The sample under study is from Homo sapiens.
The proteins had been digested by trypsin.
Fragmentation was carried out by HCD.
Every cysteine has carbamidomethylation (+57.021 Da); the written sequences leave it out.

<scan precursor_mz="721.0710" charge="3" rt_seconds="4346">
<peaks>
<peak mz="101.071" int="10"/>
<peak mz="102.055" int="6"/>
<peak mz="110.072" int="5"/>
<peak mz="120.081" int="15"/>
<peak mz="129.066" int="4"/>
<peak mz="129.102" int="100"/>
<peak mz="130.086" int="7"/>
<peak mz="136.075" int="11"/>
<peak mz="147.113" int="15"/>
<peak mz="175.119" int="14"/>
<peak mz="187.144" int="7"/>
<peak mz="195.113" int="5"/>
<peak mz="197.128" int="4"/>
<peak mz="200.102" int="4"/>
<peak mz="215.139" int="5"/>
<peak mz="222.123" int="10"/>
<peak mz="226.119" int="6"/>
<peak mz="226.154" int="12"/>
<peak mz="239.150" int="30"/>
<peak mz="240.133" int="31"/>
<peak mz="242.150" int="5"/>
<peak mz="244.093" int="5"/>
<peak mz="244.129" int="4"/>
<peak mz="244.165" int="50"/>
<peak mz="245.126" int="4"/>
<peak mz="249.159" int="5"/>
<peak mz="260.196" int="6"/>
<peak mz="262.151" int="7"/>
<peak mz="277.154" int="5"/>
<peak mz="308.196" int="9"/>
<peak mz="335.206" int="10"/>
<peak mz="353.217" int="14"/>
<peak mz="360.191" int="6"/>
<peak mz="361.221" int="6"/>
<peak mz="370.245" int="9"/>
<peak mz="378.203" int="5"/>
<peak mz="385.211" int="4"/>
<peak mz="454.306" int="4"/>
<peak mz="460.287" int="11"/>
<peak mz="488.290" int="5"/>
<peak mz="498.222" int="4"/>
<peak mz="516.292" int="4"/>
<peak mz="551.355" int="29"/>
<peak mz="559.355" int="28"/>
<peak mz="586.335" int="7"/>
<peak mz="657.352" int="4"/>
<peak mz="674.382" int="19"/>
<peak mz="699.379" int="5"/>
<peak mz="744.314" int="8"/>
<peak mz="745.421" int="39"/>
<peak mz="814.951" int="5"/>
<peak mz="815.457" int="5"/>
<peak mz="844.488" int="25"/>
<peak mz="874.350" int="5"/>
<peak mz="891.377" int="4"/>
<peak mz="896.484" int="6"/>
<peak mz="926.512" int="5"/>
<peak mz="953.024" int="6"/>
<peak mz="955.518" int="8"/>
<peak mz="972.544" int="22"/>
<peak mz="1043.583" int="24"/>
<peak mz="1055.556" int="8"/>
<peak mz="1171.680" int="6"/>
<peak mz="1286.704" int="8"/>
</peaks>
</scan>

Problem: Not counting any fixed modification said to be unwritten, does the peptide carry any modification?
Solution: None.

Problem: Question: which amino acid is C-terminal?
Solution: It is arginine (R).

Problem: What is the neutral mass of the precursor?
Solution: First m/z − 1.00728, then × 3: 2160.191 Da.

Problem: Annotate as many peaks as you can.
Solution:
ion	m/z
a(1)	101.071
b(2)-H2O++	120.081
imm Y	136.075
y(1)	175.119
TL-CO internal	187.144
TL-H2O internal	197.128
AQ internal	200.102
TL internal	215.139
b(2)-H2O	239.150
b(2)-NH3	240.133
LQ internal	242.150
QD internal	244.093
DK internal	244.129
y(2)-NH3	245.126
LY-CO internal	249.159
y(2)	262.151
LY internal	277.154
b(3)-NH3	353.217
LYT-H2O internal	360.191
y(3)	361.221
b(3)	370.245
LYT internal	378.203
VADV internal	385.211
y(4)	460.287
y(5)	559.355
y(6)-NH3	657.352
y(6)	674.382
y(7)	745.421
y(15)++	814.951
y(15)++ M+1	815.457
y(8)	844.488
y(16)++	896.484
y(17)++	953.024
y(9)-NH3	955.518
y(9)	972.544
y(10)	1043.583
y(11)	1171.680
y(12)	1286.704

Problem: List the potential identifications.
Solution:
- QKLYTLQDKAQVADVVVSR (99%)

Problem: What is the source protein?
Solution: Fatty acid synthase (FASN, P49327), residues 1064 to 1082.

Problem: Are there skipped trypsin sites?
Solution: 2 (after K2 and K9).

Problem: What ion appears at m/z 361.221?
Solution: Ion y(3) is the peak at m/z 361.221: the last 3 residues (VSR), charge 1+.

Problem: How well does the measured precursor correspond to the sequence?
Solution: By calculation the m/z is 721.0707, which means an error of +0.4 ppm.